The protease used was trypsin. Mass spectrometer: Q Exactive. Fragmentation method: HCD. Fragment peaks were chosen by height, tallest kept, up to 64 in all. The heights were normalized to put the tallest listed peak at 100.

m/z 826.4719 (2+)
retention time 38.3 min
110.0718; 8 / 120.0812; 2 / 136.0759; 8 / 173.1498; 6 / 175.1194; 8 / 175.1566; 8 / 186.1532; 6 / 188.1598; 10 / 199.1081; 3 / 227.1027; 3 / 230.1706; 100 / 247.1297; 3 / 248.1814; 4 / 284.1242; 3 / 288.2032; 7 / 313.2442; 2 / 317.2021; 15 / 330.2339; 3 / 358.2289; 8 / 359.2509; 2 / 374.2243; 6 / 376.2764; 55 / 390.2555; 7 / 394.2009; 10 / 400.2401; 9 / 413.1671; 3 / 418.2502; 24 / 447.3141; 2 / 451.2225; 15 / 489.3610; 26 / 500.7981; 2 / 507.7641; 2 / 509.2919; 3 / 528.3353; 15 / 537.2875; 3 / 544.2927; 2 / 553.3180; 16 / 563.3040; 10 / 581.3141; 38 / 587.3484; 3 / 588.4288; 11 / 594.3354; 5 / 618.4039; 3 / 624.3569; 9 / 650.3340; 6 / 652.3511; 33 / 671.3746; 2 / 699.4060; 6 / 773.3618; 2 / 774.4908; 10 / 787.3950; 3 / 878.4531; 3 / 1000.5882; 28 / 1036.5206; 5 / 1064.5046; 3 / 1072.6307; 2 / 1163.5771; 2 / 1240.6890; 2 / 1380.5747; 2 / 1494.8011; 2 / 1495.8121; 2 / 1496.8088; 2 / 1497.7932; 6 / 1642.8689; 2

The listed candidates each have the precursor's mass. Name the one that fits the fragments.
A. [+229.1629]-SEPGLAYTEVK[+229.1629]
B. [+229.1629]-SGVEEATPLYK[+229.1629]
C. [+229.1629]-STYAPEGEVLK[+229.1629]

The answer is C, [+229.1629]-STYAPEGEVLK[+229.1629].

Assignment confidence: high
Matched peaks: Y immonium (136.0759), internal PE-CO (199.1081), internal PE (227.1027), whole tag (230.1706), internal PEG (284.1242), b1 (317.2021), y1-NH3 (359.2509), y1 (376.2764), a2 (390.2555), b2-H2O (400.2401), internal PEGE (413.1671), b2 (418.2502), y2 (489.3610), y7++ (500.7981), a3 (553.3180), b3-H2O (563.3040), b3 (581.3141), y3 (588.4288), a4 (624.3569), b4 (652.3511), y5 (774.4908), b6 (878.4531), y7 (1000.5882), a8 (1036.5206), b8 (1064.5046), b9 (1163.5771)